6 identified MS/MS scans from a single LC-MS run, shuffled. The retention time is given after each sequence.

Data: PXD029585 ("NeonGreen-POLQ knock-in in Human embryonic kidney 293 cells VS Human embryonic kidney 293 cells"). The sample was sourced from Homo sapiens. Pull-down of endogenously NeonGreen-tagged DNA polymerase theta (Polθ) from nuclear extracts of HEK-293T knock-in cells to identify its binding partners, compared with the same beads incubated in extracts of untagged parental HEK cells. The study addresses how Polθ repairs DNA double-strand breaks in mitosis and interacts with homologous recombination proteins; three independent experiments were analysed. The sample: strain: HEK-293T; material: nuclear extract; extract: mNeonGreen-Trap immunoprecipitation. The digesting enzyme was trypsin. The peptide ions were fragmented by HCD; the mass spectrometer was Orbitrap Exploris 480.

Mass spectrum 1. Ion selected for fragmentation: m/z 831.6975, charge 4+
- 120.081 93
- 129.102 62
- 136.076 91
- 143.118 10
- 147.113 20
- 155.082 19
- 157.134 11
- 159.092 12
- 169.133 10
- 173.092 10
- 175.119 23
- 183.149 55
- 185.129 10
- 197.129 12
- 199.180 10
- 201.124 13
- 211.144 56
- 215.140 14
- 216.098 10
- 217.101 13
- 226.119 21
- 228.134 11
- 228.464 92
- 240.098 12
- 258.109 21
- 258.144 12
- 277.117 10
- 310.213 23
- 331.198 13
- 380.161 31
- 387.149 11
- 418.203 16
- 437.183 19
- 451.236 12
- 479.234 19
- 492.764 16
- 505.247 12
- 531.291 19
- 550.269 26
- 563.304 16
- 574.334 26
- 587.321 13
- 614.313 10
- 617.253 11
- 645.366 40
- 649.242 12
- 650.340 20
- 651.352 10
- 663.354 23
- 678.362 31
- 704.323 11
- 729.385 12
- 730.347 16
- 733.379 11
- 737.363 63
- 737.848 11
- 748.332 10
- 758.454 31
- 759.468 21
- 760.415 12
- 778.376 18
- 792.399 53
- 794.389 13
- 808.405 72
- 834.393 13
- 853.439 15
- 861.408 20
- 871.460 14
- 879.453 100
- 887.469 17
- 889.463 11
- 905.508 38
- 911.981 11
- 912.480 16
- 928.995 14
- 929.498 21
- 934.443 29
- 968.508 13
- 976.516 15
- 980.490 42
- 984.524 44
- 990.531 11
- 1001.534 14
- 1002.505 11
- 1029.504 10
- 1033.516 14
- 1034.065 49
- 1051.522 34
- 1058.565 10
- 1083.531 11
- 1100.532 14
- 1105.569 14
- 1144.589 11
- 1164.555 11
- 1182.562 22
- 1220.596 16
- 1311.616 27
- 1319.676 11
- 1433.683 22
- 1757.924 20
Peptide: VMQEEIFGPILPIVPVKNVDEAINFINER
Estimated confidence: almost certain, 99%
Runners-up: nothing close
Peaks accounted for: 879.453 is y15²⁺, 120.081 is immonium F, 792.399 is y6, 1034.065 is y18²⁺, 678.362 is y5, 934.443 is b8, 175.119 is y1, 310.213 is int(PIV), 1433.683 is y12, 929.498 is y16²⁺ iso1, 1757.924 is y15, 531.291 is y4, 887.469 is y7-H2O, 730.347 is b6, 418.203 is y3, 1220.596 is y10, 976.516 is y8, 928.995 is y16²⁺, 1105.569 is y9, 1144.589 is b10, 1319.676 is y11, 617.253 is b5
Probable co-eluting peptide: LCYVALDFEQEMATAASSSSLEK [z=3] - 147.113 is y1, 217.101 is b2, 479.234 is b4, 550.269 is b5, 563.304 is y5, 650.340 is y6, 663.354 is b6, 808.405 is y8, 980.490 is y10, 1182.562 is y12, 1311.616 is y13
tR = 104.3 min

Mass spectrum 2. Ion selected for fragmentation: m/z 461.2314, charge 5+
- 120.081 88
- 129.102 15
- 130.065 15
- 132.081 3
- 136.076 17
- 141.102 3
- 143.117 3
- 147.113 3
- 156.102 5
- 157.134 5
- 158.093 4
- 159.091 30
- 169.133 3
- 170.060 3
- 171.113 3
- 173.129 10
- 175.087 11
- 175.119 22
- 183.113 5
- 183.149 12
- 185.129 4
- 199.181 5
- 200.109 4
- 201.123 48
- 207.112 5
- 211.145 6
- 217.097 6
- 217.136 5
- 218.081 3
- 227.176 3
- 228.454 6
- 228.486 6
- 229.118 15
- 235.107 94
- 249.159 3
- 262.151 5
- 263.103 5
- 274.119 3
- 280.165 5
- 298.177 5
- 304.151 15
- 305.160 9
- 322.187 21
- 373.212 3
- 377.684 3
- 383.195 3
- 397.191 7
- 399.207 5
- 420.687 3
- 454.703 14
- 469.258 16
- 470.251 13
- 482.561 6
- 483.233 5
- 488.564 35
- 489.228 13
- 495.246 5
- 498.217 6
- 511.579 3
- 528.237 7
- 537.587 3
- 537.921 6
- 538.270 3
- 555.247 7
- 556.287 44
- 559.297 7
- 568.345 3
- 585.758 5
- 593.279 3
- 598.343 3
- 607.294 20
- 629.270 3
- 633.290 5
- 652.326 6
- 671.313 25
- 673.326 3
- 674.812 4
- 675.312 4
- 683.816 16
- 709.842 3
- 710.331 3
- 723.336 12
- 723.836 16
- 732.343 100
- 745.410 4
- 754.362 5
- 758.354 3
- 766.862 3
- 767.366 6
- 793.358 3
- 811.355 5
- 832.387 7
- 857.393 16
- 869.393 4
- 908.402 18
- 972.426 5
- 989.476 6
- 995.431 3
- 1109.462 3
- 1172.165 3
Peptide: DIPLSLMNDWKDEFKAHSR
Estimated confidence: almost certain, 99%
Runners-up: nothing close
Peaks accounted for: 120.081 is immonium F, 201.123 is a2, 159.091 is immonium W, 175.119 is y1, 229.118 is b2, 470.251 is y4, 559.297 is y9²⁺, 832.387 is y13²⁺, 652.326 is y10²⁺, 767.366 is y12²⁺ iso1, 989.476 is y8, 399.207 is y3, 298.177 is a3, 262.151 is y2, 495.246 is y8²⁺, 158.093 is y1-NH3, 745.410 is y6, 200.109 is y3²⁺, 373.212 is y6²⁺, 766.862 is y12²⁺, 511.579 is y12³⁺, 598.343 is y5, 709.842 is y11²⁺, 758.354 is y12-NH3²⁺
Probable co-eluting peptide: IDFPTRHDWDSFFR [z=4] - 322.187 is y2, 469.258 is y3, 556.287 is y4, 671.313 is y5, 857.393 is y6, 972.426 is y7
tR = 72.7 min

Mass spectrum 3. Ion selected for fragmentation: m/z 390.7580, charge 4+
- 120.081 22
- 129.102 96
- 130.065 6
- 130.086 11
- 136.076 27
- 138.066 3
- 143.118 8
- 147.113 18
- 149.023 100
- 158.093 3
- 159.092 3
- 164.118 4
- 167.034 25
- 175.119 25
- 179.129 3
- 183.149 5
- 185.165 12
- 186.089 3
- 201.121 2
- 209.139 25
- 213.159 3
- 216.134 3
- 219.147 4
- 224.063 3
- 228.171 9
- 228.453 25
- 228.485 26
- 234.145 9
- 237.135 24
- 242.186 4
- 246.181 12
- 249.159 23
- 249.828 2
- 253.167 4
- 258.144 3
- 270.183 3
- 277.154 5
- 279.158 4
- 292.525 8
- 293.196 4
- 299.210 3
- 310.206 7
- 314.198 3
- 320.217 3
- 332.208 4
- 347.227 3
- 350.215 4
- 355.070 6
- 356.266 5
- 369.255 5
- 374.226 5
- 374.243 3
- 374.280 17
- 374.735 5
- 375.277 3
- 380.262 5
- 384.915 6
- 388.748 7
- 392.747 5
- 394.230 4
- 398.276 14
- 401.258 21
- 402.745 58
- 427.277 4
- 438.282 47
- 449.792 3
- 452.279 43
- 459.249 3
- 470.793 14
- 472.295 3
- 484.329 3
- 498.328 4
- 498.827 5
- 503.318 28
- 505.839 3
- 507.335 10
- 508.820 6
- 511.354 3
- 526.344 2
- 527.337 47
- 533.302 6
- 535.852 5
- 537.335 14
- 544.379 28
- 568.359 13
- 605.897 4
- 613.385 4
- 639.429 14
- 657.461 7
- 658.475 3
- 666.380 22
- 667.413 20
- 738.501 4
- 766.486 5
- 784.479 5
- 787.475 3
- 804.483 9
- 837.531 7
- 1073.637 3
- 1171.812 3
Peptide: HVLLRQGVLGIKVK
Estimated confidence: almost certain, 99%
Runners-up: nothing close
Peaks accounted for: 129.102 is y1-H2O, 402.745 is b7²⁺, 452.279 is b8²⁺, 544.379 is y5, 209.139 is a2, 237.135 is b2, 147.113 is y1, 374.280 is y3, 537.335 is b10²⁺, 398.276 is int(GIKV), 246.181 is y2, 130.086 is y1-NH3, 228.171 is y2-H2O, 804.483 is b7, 310.206 is b5²⁺, 657.461 is y6, 508.820 is b9²⁺, 356.266 is y3-H2O, 394.230 is b7-NH3²⁺, 605.897 is y11²⁺, 332.208 is b3-H2O, 350.215 is b3, 299.210 is int(GIK), 270.183 is int(GVL), 1073.637 is b10, 179.129 is y3-NH3²⁺, 249.828 is b6³⁺
tR = 40.3 min

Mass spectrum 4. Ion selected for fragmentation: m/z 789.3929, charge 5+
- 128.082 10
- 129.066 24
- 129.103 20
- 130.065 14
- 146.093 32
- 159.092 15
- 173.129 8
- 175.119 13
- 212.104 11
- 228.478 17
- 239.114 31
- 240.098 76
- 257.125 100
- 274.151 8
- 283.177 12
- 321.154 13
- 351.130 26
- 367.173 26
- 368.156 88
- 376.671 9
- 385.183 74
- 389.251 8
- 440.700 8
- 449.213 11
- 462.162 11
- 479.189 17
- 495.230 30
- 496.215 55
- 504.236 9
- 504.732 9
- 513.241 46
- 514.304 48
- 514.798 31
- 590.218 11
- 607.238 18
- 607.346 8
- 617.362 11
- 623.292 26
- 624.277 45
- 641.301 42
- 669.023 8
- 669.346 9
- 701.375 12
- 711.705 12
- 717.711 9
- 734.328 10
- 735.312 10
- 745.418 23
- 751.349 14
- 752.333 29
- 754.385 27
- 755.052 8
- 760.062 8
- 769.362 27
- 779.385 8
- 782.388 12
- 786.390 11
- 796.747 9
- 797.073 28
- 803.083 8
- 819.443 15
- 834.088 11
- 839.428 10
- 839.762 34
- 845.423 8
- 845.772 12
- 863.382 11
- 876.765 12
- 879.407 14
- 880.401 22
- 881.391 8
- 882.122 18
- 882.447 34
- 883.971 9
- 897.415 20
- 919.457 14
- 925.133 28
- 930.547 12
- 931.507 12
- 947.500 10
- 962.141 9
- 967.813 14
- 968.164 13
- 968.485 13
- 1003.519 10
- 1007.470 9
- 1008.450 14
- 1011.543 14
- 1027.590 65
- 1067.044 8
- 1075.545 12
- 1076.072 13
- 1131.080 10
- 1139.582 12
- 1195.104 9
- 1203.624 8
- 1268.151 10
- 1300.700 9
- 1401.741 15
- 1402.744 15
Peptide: QQQQQQQQQQQQQQQQQQHVTSWPGKQVETLR
Estimated confidence: almost certain, 99%
Runners-up: nothing close
Peaks accounted for: 257.125 is b2, 368.156 is b3-NH3, 240.098 is b2-NH3, 385.183 is b3, 1027.590 is y9, 496.215 is b4-NH3, 514.304 is y9²⁺, 513.241 is b4, 624.277 is b5-NH3, 641.301 is b5, 239.114 is b2-H2O, 495.230 is b4-H2O, 752.333 is b6-NH3, 769.362 is b6, 623.292 is b5-H2O, 367.173 is b3-H2O, 745.418 is y6, 880.401 is b7-NH3, 897.415 is b7, 819.443 is y14²⁺, 1402.744 is y12 iso1, 1401.741 is y12, 159.092 is immonium W, 1008.450 is b8-NH3, 879.407 is b7-H2O, 1011.543 is y17²⁺, 751.349 is b6-H2O, 175.119 is y1, 1139.582 is y19²⁺, 701.375 is y12²⁺, 283.177 is int(PGK), 1075.545 is y18²⁺, 930.547 is y8, 617.362 is y5, 947.500 is y16²⁺, 1131.080 is y19-NH3²⁺, 1195.104 is y20-NH3²⁺, 1007.470 is b8-H2O, 1300.700 is y11, 1067.044 is y18-NH3²⁺, 1203.624 is y20²⁺, 760.062 is y19³⁺, 607.346 is y10²⁺, 845.423 is y21³⁺, 389.251 is y3
tR = 39.4 min

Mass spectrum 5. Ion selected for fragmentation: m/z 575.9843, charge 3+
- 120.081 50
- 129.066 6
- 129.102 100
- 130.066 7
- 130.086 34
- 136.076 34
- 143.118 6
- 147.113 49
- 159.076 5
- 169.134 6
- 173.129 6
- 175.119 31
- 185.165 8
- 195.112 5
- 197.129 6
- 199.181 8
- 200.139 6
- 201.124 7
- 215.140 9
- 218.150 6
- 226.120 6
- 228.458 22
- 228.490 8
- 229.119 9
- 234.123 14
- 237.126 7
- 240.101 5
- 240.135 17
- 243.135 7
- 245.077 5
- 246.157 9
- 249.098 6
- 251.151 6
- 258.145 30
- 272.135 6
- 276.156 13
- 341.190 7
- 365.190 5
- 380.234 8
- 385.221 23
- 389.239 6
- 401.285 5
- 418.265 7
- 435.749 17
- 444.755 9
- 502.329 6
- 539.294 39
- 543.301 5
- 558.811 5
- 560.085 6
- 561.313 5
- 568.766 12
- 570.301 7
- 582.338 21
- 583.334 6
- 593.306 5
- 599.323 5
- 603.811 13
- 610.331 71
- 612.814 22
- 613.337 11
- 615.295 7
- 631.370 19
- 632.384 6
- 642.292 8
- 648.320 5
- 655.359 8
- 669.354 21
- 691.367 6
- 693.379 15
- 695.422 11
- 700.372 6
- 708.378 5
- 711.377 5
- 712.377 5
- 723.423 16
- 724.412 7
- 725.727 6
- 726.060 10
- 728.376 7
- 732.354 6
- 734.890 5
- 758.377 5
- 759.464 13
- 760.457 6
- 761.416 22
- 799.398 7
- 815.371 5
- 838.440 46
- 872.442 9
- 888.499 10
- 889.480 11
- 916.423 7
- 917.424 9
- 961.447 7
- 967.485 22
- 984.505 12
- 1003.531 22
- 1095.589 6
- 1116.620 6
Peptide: RDLPGALDEKELIEK
Estimated confidence: almost certain, 99%
Runners-up: nothing close
Peaks accounted for: 129.102 is y1-H2O, 610.331 is b6, 147.113 is y1, 838.440 is b8, 539.294 is b5, 130.086 is y1-NH3, 258.145 is y2-H2O, 385.221 is b3, 967.485 is b9, 612.814 is b11²⁺, 1003.531 is y8, 582.338 is a6, 669.354 is b12²⁺, 631.370 is y5, 435.749 is y7-H2O²⁺, 723.423 is b7, 603.811 is b11-H2O²⁺, 276.156 is y2, 759.464 is y6, 695.422 is a7, 888.499 is y7, 215.140 is int(EL-CO), 444.755 is y7²⁺, 229.119 is int(DL), 380.234 is y6²⁺, 243.135 is int(EL), 130.066 is y2-NH3²⁺, 570.301 is prec-NH3³⁺, 201.124 is int(DL-CO), 502.329 is y4, 1116.620 is y9, 226.120 is int(PGA), 129.066 is int(GA), 389.239 is y3, 272.135 is b2, 1095.589 is b10, 245.077 is int(DE), 593.306 is b6-NH3, 558.811 is y9²⁺
tR = 47.4 min

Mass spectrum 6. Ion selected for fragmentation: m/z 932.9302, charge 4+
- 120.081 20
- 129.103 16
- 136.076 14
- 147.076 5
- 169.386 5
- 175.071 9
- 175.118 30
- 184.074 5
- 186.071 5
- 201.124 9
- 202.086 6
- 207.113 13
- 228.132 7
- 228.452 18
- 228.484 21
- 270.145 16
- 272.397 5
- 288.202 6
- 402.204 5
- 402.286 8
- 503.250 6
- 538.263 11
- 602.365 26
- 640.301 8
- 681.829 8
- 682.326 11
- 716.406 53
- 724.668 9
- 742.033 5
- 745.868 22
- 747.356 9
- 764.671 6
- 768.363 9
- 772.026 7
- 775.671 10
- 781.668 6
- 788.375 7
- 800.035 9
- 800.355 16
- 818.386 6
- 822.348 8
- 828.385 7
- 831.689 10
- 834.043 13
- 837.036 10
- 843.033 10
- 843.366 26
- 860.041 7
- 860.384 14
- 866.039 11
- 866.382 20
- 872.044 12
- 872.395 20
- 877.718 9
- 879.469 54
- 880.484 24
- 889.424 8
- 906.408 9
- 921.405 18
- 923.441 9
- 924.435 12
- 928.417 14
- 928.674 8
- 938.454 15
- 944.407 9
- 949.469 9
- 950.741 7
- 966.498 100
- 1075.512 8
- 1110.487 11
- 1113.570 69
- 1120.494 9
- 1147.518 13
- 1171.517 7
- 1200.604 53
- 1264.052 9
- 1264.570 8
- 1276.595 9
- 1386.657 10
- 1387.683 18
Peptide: SSLNTHQGIHTGEKPYECKECGESFSYNSNLIR
Estimated confidence: almost certain, 99%
Runners-up: nothing close
Peaks accounted for: 966.498 is y8, 1113.570 is y9, 879.469 is y7, 716.406 is y6, 1200.604 is y10, 175.118 is y1, 602.365 is y5, 745.868 is b14²⁺, 120.081 is immonium F, 270.145 is b3-H2O, 938.454 is b9, 136.076 is immonium Y, 928.417 is prec-H2O⁴⁺, 682.326 is b13²⁺ iso1, 538.263 is b10²⁺, 1386.657 is y12, 747.356 is b20³⁺, 201.124 is int(SL), 175.071 is b2, 768.363 is b7, 949.469 is y8-NH3, 681.829 is b13²⁺, 640.301 is b6, 928.674 is prec-NH3⁴⁺, 1075.512 is b10, 950.741 is b26³⁺, 228.132 is int(LN), 288.202 is y2, 503.250 is b5, 147.076 is a2, 402.204 is b4
tR = 48.0 min